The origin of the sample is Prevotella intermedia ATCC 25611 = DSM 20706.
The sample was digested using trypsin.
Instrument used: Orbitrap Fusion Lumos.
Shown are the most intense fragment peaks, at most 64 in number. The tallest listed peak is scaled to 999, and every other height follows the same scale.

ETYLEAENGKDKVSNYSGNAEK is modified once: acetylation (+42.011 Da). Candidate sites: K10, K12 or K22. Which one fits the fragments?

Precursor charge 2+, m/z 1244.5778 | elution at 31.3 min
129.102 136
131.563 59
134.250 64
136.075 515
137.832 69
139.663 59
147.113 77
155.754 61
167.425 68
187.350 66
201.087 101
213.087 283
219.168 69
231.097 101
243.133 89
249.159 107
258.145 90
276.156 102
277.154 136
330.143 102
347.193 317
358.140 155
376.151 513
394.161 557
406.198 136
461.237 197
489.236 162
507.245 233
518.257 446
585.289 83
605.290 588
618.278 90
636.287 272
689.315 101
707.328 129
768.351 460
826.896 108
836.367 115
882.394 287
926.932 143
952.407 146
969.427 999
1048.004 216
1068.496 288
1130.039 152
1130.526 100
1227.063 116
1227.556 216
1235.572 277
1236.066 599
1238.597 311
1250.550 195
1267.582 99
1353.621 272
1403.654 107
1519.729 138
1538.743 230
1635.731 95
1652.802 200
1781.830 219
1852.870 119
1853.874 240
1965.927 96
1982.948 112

The signal assigned to y11 at 1238.597, b11 at 1250.550 and y12 at 1353.621 is compatible with K12 and not with K10. Ion evidence (y6 at 605.290, y7 at 768.351 and y9 at 969.427) fits K12, not K22. Localized to K12: ETYLEAENGKDK[+42.0106]VSNYSGNAEK.

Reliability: high, 90%
Peaks accounted for:
y9 969.427
precursor-NH3(2+) 1236.066
y6 605.290
b3 394.161
immonium Y 136.075
b3-H2O 376.151
y7 768.351
y5 518.257
y3 347.193
y11 1238.597
y10 1068.496
y8 882.394
b2-H2O 213.087
precursor-H2O(2+) 1235.572
b5 636.287
y12 1353.621
y17 M+1 1853.874
b4 507.245
y14 1538.743
y16 1781.830
y19(2+) 1048.004
y4 461.237
b11 1250.550
b4-H2O 489.236
y9-NH3 952.407
y17(2+) 926.932
b13 1519.729
y1-H2O 129.102
YLE internal 406.198
YL internal 277.154
b6 707.328
y17 1852.870
b7 836.367
y15(2+) 826.896
YL-CO internal 249.159
SGNA internal 330.143
y2 276.156
b6-H2O 689.315
EA internal 201.087
b2 231.097
b5-H2O 618.278
y2-H2O 258.145
LE internal 243.133
y1 147.113